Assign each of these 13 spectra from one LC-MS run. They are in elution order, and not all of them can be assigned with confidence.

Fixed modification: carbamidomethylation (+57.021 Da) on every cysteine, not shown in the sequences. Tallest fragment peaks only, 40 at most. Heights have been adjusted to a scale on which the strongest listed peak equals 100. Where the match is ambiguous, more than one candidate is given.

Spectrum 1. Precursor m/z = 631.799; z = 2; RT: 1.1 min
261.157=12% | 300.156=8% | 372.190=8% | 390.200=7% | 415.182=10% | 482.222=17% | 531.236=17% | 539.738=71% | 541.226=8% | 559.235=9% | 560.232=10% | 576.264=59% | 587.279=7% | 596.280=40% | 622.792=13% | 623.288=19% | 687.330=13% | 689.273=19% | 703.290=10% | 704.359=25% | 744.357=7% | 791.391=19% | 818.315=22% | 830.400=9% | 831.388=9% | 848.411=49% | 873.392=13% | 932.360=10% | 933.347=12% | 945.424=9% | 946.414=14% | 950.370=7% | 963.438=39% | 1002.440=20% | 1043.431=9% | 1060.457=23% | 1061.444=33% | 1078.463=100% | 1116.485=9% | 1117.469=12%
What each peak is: 261.157 = y2, 390.200 = y3, 576.264 = y5, 704.359 = y6, 791.391 = y7, 848.411 = y8, 963.438 = y9, 482.222 = y9++, 1078.463 = y10, 539.738 = y10++, 596.280 = y11++, 300.156 = b3, 415.182 = b4, 559.235 = b6, 687.330 = b7, 744.357 = b8, 873.392 = b9, 1002.440 = b10, 1116.485 = b11, 372.190 = y3-H2O, 830.400 = y8-H2O, 831.388 = y8-NH3, 945.424 = y9-H2O, 946.414 = y9-NH3, 1060.457 = y10-H2O, 1061.444 = y10-NH3, 587.279 = y11-H2O++, 541.226 = b6-H2O, 622.792 = precursor-H2O++, 623.288 = precursor-NH3++
Proposed peptide: AIDDGSKGEENK
Confidence in the match: medium

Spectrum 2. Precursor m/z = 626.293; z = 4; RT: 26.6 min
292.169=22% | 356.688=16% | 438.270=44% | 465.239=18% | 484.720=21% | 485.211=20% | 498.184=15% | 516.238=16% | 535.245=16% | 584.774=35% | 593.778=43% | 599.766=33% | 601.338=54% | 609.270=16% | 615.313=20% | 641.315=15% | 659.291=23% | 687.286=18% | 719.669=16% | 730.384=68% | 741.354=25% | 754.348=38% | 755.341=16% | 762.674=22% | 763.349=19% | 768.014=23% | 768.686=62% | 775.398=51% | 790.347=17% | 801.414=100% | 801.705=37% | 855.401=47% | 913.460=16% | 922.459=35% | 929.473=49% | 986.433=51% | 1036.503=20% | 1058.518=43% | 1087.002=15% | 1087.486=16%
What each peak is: -
Proposed peptide: unidentified

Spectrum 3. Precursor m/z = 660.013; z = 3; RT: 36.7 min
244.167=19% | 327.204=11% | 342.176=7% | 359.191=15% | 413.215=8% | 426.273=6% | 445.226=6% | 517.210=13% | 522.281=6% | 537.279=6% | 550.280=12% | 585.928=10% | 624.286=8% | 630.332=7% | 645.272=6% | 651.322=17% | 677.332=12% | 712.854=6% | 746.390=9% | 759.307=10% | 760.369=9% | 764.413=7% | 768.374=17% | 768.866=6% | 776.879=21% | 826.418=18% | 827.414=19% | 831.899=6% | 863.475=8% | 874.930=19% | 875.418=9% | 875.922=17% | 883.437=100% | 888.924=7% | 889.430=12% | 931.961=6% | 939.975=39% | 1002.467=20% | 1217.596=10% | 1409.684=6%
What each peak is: 244.167 = y2, 359.191 = y3, 760.369 = y6, 1002.467 = y8, 677.332 = y11++, 826.418 = y14++, 883.437 = y15++, 939.975 = y16++, 327.204 = b3, 863.475 = b8, 874.930 = y15-NH3++, 413.215 = int(NAQV), 517.210 = int(CQID)
Proposed peptide: VLNAQVHTINQCQIDPK
Confidence in the match: high

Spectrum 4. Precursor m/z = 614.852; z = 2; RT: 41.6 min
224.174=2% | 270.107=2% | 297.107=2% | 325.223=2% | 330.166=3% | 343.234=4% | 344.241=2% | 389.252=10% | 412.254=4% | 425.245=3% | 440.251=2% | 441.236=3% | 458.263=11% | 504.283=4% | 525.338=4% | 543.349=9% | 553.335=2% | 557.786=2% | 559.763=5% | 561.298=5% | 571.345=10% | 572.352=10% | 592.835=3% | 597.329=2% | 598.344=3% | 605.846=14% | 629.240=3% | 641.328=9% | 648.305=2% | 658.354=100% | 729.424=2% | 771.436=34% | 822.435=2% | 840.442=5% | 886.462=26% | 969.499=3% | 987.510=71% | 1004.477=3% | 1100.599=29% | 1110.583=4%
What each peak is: -
Proposed peptide: not identified

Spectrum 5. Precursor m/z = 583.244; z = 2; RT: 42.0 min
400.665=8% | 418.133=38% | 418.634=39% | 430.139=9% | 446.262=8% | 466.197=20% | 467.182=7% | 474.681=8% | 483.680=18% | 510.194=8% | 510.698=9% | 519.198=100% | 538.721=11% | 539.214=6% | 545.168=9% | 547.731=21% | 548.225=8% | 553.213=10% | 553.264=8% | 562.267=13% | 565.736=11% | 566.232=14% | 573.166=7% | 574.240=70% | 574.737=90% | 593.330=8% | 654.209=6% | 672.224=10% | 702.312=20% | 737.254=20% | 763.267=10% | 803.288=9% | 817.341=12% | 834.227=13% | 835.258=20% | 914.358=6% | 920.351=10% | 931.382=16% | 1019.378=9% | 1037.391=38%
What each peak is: 446.262 = y4, 593.330 = y5, 817.341 = y7, 931.382 = y8, 466.197 = y8++, 547.731 = y9++, 573.166 = b5, 835.258 = b7, 1019.378 = b9, 400.665 = y7-NH3++, 914.358 = y8-NH3, 538.721 = y9-H2O++, 539.214 = y9-NH3++, 545.168 = a5, 574.240 = precursor-H2O++, 574.737 = precursor-NH3++
Proposed peptide: AYNDAFDIAK with a calcium ion in place of two protons (+37.947 Da) (unlocalised)
Confidence in the match: fairly high

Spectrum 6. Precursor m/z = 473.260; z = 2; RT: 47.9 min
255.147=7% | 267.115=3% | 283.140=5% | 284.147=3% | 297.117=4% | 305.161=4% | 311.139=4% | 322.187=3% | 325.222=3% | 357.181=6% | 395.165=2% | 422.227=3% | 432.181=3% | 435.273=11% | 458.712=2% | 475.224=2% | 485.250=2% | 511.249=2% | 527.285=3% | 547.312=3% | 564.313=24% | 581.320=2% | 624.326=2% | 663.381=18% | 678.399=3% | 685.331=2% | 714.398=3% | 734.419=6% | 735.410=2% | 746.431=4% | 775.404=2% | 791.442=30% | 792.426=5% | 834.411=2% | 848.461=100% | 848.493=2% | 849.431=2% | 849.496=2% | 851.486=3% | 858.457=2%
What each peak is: 322.187 = y2, 435.273 = y3, 564.313 = y4, 663.381 = y5, 734.419 = y6, 791.442 = y7, 848.461 = y8, 283.140 = b4, 511.249 = b6, 305.161 = y2-NH3, 255.147 = a4
Proposed peptide: PGGAVELFR
Confidence in the match: high
Specificity: one end was not made by the enzyme

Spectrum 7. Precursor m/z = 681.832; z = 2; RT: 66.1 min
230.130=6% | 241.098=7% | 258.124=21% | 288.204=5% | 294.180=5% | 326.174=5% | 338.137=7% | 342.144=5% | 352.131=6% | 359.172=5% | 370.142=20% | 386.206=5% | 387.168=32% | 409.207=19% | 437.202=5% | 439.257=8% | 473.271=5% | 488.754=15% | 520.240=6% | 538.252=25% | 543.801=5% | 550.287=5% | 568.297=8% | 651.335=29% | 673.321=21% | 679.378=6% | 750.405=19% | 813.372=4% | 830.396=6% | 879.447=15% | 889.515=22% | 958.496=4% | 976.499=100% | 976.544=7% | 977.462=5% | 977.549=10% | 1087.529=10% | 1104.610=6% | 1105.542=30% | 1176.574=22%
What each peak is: -
Proposed peptide: unassigned

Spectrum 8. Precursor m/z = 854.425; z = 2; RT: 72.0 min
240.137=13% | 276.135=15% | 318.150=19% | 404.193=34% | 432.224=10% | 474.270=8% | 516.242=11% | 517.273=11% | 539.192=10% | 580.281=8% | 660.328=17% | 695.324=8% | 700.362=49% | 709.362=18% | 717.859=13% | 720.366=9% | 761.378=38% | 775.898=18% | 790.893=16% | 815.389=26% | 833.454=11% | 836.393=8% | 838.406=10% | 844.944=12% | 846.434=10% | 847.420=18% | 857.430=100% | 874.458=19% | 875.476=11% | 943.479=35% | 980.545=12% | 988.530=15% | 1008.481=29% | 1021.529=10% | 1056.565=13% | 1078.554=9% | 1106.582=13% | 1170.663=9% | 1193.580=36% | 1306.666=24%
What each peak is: 474.270 = y4, 700.362 = y6, 815.389 = y7, 943.479 = y8, 1056.565 = y9, 539.192 = b5, 1008.481 = b9
Proposed peptide: GAYCSLLKDPEAEVR
Confidence in the match: fairly high
Specificity: one end was not made by the enzyme

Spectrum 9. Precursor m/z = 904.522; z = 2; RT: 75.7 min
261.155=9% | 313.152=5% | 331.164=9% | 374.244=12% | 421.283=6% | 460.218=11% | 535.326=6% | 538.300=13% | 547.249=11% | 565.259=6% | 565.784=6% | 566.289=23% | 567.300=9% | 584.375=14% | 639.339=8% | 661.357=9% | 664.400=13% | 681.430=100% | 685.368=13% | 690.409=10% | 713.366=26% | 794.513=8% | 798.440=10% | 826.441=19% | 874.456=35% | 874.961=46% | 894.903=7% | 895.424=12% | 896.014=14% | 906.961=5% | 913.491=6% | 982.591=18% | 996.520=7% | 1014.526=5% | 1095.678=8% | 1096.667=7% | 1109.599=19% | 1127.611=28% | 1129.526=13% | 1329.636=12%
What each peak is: 261.155 = y2, 374.244 = y3, 584.375 = y5, 681.430 = y6, 794.513 = y7, 913.491 = b8, 1014.526 = b9, 1127.611 = b10, 661.357 = b12++, 664.400 = y6-NH3, 996.520 = b9-H2O, 1109.599 = b10-H2O, 896.014 = precursor-NH3++, 421.283 = int(LPPL), 535.326 = int(PPLLN)
Proposed peptide: LLTDH(ox)FIGTLPPLLNK
Confidence in the match: very low

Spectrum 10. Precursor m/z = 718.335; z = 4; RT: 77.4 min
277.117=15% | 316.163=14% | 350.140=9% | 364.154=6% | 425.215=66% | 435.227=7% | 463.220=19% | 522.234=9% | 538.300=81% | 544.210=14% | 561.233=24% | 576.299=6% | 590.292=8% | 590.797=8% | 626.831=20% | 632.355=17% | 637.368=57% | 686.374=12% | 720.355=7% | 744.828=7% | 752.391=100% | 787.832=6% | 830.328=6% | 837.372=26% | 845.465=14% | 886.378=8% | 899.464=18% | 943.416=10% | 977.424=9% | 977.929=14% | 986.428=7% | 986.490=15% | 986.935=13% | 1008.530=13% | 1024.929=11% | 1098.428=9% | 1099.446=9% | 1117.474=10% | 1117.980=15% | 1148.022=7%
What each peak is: 425.215 = y3, 538.300 = y4, 637.368 = y5, 752.391 = y6, 899.464 = y7, 986.490 = y8, 463.220 = b4, 576.299 = b5, 316.163 = b3-H2O, 977.424 = b17-NH3++, 435.227 = a4, 277.117 = int(FE), 977.929 = b17-NH3++ M+1
Proposed peptide: VSFEIGDIMHHEFEPN(deam)SFDVIYSR as its M+1 isotope
Confidence in the match: medium
Alternative assignments: VSFEIGDIMHHEFEPNSFDVIYSR as its M+2 isotope, very low
A deamidated peptide is hard to tell from a heavier isotope of the unmodified one.

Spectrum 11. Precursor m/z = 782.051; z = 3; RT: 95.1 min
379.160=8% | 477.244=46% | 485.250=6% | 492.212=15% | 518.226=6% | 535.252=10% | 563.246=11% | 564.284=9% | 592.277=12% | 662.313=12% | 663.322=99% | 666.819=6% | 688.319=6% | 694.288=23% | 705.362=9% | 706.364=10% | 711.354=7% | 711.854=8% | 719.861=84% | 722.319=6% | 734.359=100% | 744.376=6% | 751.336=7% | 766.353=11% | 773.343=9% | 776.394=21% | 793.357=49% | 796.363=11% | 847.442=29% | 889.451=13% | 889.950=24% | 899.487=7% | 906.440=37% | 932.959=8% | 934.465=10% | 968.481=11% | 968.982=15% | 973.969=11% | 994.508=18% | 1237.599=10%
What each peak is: -
Proposed peptide: no reliable match

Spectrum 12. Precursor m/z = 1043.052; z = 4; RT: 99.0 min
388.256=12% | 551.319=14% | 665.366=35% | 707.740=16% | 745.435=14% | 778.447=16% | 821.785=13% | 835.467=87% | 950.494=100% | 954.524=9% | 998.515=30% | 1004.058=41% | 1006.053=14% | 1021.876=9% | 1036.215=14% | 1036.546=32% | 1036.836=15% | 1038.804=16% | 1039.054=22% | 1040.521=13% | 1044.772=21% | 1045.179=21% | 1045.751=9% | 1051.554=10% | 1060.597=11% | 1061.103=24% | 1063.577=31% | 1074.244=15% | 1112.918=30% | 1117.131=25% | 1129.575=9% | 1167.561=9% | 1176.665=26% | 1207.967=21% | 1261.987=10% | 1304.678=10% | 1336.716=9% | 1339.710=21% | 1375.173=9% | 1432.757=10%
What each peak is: 388.256 = y3, 551.319 = y4, 665.366 = y5, 778.447 = y6, 835.467 = y7, 950.494 = y8, 1063.577 = y9, 1176.665 = y10, 954.524 = b17++, 1004.058 = b18++, 1060.597 = b19++, 1061.103 = b19++ M+1
Proposed peptide: ERPELFIQGDSVRPGILVLVN(deam)DIDWELLDGLNYQLK as its M+1 isotope
Confidence in the match: low
Alternative assignments: ERPELFIQGDSVRPGILVLVNDIDWELLDGLNYQLK as its M+2 isotope, very low
A deamidated peptide is hard to tell from a heavier isotope of the unmodified one.

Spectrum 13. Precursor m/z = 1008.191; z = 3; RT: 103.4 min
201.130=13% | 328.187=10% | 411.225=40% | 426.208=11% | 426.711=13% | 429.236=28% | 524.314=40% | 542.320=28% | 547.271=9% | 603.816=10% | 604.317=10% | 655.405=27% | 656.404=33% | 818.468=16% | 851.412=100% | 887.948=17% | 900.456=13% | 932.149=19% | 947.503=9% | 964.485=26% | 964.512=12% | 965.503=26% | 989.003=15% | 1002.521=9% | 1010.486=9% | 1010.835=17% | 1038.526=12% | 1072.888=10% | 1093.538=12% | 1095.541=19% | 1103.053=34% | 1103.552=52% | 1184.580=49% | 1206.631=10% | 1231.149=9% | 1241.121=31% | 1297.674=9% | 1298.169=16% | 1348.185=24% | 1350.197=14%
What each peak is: -
Proposed peptide: unassigned

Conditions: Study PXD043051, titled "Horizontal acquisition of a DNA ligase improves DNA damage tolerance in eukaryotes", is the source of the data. Origin (species): Adineta vaga. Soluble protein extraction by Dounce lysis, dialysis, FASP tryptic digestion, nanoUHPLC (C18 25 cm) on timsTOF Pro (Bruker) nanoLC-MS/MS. Conditions of this sample: material: whole animal soluble protein extract. Digest: trypsin. Note that the instrument was timsTOF Pro.